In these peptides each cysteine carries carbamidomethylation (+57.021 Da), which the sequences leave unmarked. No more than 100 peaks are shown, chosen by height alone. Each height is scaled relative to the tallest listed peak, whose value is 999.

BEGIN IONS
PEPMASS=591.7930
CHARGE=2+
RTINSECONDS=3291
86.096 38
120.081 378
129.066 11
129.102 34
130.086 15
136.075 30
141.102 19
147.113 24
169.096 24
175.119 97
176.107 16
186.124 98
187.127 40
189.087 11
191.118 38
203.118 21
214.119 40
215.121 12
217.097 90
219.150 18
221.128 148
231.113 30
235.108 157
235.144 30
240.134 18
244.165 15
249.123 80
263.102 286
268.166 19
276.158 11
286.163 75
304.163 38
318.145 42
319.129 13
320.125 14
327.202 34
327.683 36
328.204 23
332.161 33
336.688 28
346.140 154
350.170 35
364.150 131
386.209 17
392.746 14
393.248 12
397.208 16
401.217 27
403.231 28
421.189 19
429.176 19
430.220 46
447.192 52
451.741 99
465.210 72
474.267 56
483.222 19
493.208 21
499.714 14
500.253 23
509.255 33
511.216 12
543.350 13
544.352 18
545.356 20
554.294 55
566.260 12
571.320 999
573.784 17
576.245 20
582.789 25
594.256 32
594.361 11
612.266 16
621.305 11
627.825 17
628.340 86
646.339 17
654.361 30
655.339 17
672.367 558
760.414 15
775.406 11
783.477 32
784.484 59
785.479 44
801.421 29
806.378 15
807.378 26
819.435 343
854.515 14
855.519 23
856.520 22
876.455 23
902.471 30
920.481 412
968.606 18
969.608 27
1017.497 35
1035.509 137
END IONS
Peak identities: 120.081 [F immonium], 141.102 [internal-PA-CO], 169.096 [internal-PA], 175.119 [y1], 221.128 [internal-TF-CO], 231.113 [internal-TF-H2O], 235.108 [a2], 249.123 [internal-TF], 263.102 [b2], 268.166 [internal-PAV], 286.163 [y5²⁺], 304.163 [y2], 327.683 [y6-H2O²⁺], 332.161 [internal-TFT-H2O], 336.688 [y6²⁺], 346.140 [b3-H2O], 350.170 [internal-TFT], 364.150 [b3], 397.208 [internal-PAVE], 401.217 [y7-H2O²⁺], 403.231 [y3], 451.741 [y8-H2O²⁺], 474.267 [y4], 483.222 [a4], 493.208 [b4-H2O], 509.255 [y9-H2O²⁺], 511.216 [b4], 554.294 [y5-NH3], 571.320 [y5], 582.789 [parent-H2O²⁺], 594.256 [b5-H2O], 612.266 [b5], 654.361 [y6-H2O], 655.339 [y6-NH3], 672.367 [y6], 801.421 [y7-H2O], 819.435 [y7], 902.471 [y8-H2O], 920.481 [y8], 1017.497 [y9-H2O], 1035.509 [y9]
Top hit: FDTFTPAVER [0.99]
Molecular formula: C54H79N13O17; Intensity explained: 75%; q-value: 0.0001; Protein: Zeaxanthin epoxidase, chloroplastic (KIW84_042651, A0A9D4XFT2); Position in protein: 174-183; Taxon: Pisum sativum

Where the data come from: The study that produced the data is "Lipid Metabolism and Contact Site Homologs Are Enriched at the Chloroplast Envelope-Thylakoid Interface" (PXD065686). Sample origin: Lathyrus oleraceus. Sample conditions: material: chloroplast membrane fraction; extract: sucrose gradient membrane fraction, in-gel tryptic digest. Proteolysis: trypsin. The instrument in this experiment was Orbitrap Eclipse.